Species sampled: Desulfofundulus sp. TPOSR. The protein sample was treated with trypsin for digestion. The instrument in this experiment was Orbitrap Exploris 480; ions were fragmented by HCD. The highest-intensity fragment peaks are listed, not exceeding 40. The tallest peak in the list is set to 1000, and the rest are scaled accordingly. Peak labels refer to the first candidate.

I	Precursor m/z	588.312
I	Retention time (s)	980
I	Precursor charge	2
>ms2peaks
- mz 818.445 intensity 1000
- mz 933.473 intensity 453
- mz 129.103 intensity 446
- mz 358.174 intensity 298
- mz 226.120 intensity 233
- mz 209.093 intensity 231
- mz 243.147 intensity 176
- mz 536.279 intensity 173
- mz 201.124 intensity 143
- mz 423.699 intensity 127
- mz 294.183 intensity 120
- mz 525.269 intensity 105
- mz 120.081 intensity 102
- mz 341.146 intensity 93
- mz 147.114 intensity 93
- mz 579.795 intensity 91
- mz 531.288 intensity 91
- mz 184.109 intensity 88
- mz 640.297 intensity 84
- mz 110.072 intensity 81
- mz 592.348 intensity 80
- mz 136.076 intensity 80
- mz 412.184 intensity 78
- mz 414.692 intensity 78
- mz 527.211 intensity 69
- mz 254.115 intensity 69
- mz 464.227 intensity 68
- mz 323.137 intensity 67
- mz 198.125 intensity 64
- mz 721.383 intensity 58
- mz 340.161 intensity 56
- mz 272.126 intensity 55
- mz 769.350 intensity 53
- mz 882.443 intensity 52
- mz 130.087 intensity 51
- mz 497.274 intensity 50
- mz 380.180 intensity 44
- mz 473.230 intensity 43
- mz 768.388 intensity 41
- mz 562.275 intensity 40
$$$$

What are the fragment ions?
147.114 [y1], 294.183 [y2], 592.348 [y5], 818.445 [y7], 933.473 [y8], 531.288 [y9^2], 243.147 [b2], 358.174 [b3], 769.350 [b7], 882.443 [b8], 129.103 [y1-18], 130.087 [y1-17], 226.120 [b2-17], 340.161 [b3-18], 341.146 [b3-17], 579.795 [parent-17^2], 412.184 [int. PEAN], 525.269 [int. PEANI], 120.081 [immonium F]

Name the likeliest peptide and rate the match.
1) NKDPEANIFK (confidence 0.99)

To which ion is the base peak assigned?
It is y7 at m/z 818.445: the last 7 residues (PEANIFK), charge 1+.